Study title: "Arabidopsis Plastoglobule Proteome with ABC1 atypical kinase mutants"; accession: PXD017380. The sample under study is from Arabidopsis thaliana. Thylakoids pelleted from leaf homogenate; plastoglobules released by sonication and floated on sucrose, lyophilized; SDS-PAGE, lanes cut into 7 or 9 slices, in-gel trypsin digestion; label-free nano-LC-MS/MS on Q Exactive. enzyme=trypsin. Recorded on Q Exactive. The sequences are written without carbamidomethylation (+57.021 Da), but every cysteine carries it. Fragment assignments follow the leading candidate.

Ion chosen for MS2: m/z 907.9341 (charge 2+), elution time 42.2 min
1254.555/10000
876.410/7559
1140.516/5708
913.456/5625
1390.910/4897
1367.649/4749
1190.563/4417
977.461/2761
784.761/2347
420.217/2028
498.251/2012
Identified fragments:
y6: 876.410
y7: 977.461
y8: 1140.516
y9: 1254.555
y10: 1367.649
y7-CH4SO: 913.456
y9-CH4SO: 1190.563
Peptide matches:
  VSNFLNYTPFM(ox)YFR: 90%
Mods: oxidation on M11 | Chemical formula: C87H119N19O22S | Calculated mass: 1813.8498 Da | Bonds covered: 5 of 13 | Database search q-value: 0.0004 | Measured neutral mass: 1813.854 Da | Order not fixed by the main ion series: V1-F4, P9-R14